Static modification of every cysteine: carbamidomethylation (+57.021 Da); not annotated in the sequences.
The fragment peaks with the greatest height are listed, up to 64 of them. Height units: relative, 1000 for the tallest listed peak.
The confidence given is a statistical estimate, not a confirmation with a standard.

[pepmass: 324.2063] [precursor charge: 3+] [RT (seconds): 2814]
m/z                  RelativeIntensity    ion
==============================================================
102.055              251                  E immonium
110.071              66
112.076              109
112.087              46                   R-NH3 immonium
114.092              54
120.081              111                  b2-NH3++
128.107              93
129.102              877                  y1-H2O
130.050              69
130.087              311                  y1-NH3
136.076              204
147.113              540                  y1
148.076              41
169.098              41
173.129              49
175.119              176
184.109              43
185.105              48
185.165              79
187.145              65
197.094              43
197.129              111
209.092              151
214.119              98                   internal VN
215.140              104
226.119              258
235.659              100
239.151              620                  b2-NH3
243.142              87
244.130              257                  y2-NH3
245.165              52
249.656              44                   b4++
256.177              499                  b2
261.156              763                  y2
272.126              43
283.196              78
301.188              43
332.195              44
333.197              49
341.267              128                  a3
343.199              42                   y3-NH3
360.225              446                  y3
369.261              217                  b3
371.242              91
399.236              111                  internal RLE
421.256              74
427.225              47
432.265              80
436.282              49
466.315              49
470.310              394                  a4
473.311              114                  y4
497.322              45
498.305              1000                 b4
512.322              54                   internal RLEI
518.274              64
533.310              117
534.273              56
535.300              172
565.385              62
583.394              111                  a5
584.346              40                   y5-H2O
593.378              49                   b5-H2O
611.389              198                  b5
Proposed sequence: VRLEIVNK
How sure: 99%
PTMs: none
Mass error: -0.0 ppm
Bonds covered: 6 of 7
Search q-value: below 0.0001
Order not shown by the fragments: V1-R2

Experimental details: The specimen is from Bombyx mori. Protease for the digest: trypsin. Spectra from Orbitrap Exploris 480, fragmentation method HCD.